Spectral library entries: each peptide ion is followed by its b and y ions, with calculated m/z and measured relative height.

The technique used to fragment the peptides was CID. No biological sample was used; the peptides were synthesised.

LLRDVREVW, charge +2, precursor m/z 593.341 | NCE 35
205.097	24	y_1
227.175	3	b_2
295.158	1	y_4²⁺
299.190	1	b_5²⁺
304.166	3	y_2
377.240	17	b_6²⁺
383.277	8	b_3
402.206	2	y_6²⁺
433.208	7	y_3
441.761	46	b_7²⁺
480.257	6	y_7²⁺
491.296	38	b_8²⁺
498.303	100	b_4
536.799	5	y_8²⁺
589.309	1	y_4
597.372	2	b_5
688.378	94	y_5
753.473	4	b_6
803.405	16	y_6
882.516	1	b_7
959.506	9	y_7
981.584	21	b_8
1072.590	1	y_8

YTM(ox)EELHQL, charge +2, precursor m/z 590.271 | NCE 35
255.655	1	y_4²⁺
260.160	13	y_2
265.118	29	b_2
320.177	1	y_5²⁺
397.219	66	y_3
412.154	13	b_3
458.216	74	y_7²⁺
460.695	5	b_7²⁺
508.740	55	y_8²⁺
510.303	57	y_4
524.724	67	b_8²⁺
541.196	22	b_4
639.346	37	y_5
670.239	24	b_5
768.389	69	y_6
783.323	24	b_6
915.424	100	y_7
920.382	26	b_7
1016.472	10	y_8
1048.440	2	b_8

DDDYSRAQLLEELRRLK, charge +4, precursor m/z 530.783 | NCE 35
191.471	1	y_4³⁺
229.166	1	y_5³⁺
231.061	62	b_2
260.197	1	y_2
272.180	1	y_6³⁺
315.194	1	y_7³⁺
343.245	1	y_5²⁺
346.088	46	b_3
352.889	3	y_8³⁺
376.646	7	b_6²⁺
390.584	4	y_9³⁺
407.767	6	y_6²⁺
412.164	4	b_7²⁺
416.298	2	y_3
433.270	2	y_10³⁺
456.949	4	y_11³⁺
472.288	19	y_7²⁺
476.194	16	b_8²⁺
509.151	95	b_4
528.830	1	y_8²⁺
532.736	5	b_9²⁺
572.399	1	y_4
585.372	100	y_9²⁺
596.183	6	b_5
620.978	6	b_15³⁺
630.690	6	y_15³⁺
649.401	26	y_10²⁺
653.799	2	b_11²⁺
658.673	6	b_16³⁺
669.032	13	y_16³⁺
684.920	30	y_11²⁺
718.320	6	b_12²⁺
752.285	4	b_6
762.970	1	y_12²⁺
806.486	1	y_13²⁺
814.526	1	y_6
823.322	1	b_7
888.018	1	y_14²⁺
943.568	1	y_7
945.531	1	y_15²⁺
951.380	2	b_8
987.506	1	b_16²⁺
1056.652	1	y_8
1064.464	1	b_9
1177.548	1	b_10
1297.795	1	y_10
1306.591	1	b_11

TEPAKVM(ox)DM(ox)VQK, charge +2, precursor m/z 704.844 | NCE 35
231.098	1	b_2
275.171	1	y_2
328.150	1	b_3
374.240	1	y_3
387.197	1	b_7²⁺
392.172	1	y_6²⁺
399.187	1	b_4
441.707	1	y_7²⁺
444.710	1	b_8²⁺
505.754	3	y_8²⁺
518.228	1	b_9²⁺
521.275	29	y_4
527.282	1	b_5
541.273	1	y_9²⁺
589.799	100	y_10²⁺
626.351	3	b_6
631.791	2	b_11²⁺
636.302	2	y_5
654.320	1	y_11²⁺
773.386	1	b_7
783.338	5	y_6
882.406	9	y_7
888.413	24	b_8
1010.501	3	y_8
1035.448	1	b_9
1081.538	1	y_9
1134.517	2	b_10
1178.591	4	y_10
1262.576	2	b_11